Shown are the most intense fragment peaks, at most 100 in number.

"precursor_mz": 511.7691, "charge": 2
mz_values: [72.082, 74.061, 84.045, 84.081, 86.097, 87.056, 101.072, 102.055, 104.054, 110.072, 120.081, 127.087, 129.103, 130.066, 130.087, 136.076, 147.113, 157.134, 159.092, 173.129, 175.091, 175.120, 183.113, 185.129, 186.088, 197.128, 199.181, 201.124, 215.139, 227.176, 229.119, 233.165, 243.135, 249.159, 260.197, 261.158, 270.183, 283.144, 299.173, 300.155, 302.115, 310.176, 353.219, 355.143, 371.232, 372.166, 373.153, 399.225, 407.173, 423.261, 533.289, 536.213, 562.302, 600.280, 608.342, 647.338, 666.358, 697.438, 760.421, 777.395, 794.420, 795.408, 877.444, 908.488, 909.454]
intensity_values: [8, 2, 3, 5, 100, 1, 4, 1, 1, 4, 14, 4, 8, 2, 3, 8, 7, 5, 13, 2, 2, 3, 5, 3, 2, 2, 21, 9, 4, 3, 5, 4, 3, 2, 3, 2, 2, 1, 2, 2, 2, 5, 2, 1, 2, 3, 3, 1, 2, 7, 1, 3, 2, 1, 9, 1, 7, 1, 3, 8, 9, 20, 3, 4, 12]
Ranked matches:
- LDWGQIYK | 99%
Elemental formula: C49H71N11O13 | Precursor error: +0.4 ppm | Share of listed intensity explained: 58% | Bonds covered: 6 of 7 | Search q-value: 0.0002 | Protein match: DnaA regulatory inactivator Hda (hda, A0A443USA7) | Residues: 162-169 | Neutral mass: 1021.524 Da | Order taken from the database: G4-Q5
Annotation:
| m/z | ion |
|---|---|
| 84.05 | immonium Q-NH3 |
| 84.08 | immonium K-NH3 |
| 86.10 | immonium L/I |
| 101.07 | immonium Q |
| 129.10 | y1-H2O |
| 130.09 | y1-NH3 |
| 136.08 | immonium Y |
| 147.11 | y1 |
| 159.09 | immonium W |
| 186.09 | int GQ |
| 201.12 | a2 |
| 229.12 | b2 |
| 299.17 | int GQI |
| 302.12 | int DW |
| 310.18 | y2 |
| 372.17 | int WGQ |
| 423.26 | y3 |
| 600.28 | b5 |
| 608.34 | y5 |
| 777.40 | y6-NH3 |
| 794.42 | y6 |
| 909.45 | y7 |

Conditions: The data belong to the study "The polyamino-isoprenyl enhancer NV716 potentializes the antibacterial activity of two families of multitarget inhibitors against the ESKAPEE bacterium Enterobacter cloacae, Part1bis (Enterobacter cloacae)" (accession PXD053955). In terms of species, the sample is from Enterobacter cloacae. Experimental condition: strain: ATCC 23355; material: cell lysate; extract: streptavidin enrichment of click-labelled proteins. Enzymatic digestion was performed using trypsin. Measured on Q Exactive Plus. These are deconvoluted peaks, so an ion of higher charge, the precursor included, can appear at its 1+ m/z.